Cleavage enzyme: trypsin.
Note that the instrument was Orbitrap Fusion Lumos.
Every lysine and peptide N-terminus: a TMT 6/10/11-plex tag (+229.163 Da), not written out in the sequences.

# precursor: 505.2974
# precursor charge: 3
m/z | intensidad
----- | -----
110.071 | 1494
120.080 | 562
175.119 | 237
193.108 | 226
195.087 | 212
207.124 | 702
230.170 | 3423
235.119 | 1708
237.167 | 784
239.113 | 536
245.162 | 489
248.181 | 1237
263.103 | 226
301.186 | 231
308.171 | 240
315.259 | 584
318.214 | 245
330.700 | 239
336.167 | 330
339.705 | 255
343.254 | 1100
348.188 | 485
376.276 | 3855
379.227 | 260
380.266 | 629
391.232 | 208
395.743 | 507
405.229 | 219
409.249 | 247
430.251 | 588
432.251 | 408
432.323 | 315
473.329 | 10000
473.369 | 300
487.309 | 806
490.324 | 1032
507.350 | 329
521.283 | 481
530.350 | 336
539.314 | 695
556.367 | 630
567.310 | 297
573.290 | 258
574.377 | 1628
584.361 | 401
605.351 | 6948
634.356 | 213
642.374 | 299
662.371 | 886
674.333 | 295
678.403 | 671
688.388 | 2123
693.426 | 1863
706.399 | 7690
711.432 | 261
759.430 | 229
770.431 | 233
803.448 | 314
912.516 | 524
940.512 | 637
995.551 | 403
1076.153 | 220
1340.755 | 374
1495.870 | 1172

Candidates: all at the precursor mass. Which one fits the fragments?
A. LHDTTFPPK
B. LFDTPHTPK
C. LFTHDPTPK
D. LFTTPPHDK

B: LFDTPHTPK. The b and y ions that match come to 5 for A, 12 for B, 8 for C and 3 for D.

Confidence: very high
Fragment ions: 376.276 (y1 +K) | 473.329 (y2 +P) | 237.167 (y2^2) | 574.377 (y3 +T) | 711.432 (y4 +H) | 343.254 (b1 +L) | 490.324 (b2 +F) | 605.351 (b3 +D) | 706.399 (b4 +T) | 803.448 (b5 +P) | 940.512 (b6 +H) | 521.283 (b7^2 +T) | 556.367 (y3-H2O) | 693.426 (y4-H2O) | 395.743 (y5-H2O^2) | 688.388 (b4-H2O) | 315.259 (a1) | 678.403 (a4) | 912.516 (a6) | 207.124 (internal PH-CO) | 235.119 (internal PH) | 239.113 (internal HT) | 263.103 (internal FD) | 336.167 (internal TPH) | 110.071 (immonium H) | 120.080 (immonium F) | 230.170 (tag ion)